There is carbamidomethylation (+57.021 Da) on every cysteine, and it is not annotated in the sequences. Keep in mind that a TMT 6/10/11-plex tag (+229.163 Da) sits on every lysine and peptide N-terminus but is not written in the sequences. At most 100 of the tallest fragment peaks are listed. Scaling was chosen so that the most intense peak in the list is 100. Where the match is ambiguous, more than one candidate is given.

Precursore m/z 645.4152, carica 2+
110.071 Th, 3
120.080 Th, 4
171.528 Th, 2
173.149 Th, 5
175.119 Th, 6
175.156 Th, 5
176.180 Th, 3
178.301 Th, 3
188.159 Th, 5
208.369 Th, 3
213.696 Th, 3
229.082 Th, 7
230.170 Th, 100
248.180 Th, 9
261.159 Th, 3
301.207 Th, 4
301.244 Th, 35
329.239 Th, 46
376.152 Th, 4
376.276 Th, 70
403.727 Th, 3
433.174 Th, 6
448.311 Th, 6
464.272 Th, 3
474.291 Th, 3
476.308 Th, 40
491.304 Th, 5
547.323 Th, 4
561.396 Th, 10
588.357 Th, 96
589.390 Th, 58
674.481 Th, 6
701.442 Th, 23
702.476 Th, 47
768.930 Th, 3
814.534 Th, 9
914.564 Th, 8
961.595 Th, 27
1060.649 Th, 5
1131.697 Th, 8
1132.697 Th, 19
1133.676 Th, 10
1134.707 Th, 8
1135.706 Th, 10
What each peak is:
y1 +K	376.28
y2 +D	491.30
y3 +P	588.36
y4 +L	701.44
y5 +L	814.53
y6 +F	961.60
b1 +V	329.24
b2 +F	476.31
b3 +L	589.39
b4 +L	702.48
b6 +PD	914.56
a1	301.24
a2	448.31
a3	561.40
a4	674.48
internal FL	261.16
imm(F)	120.08
tag ion	230.17
Peptide matches: {"VFLLPDK": 0.99}
Modifications: only the fixed ones; Molecular formula: C57[13C]8H106N10[15N]2O14; Mass error: -0.2 ppm; Matched intensity: 80%; Backbone bonds with an ion: 6 of 6; Order not shown by the fragments: none

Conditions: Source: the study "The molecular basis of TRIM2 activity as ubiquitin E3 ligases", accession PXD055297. Species in the dataset: Homo sapiens and Mus musculus. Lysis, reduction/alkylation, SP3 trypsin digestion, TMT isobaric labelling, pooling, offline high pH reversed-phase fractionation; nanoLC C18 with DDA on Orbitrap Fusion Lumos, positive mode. The sample: method: TMT isobaric labelling, high pH reversed-phase fractionation, nanoLC-MS/MS DDA; fraction: fraction 7. The peptides come from proteins digested with trypsin. Fragmentation technique: HCD.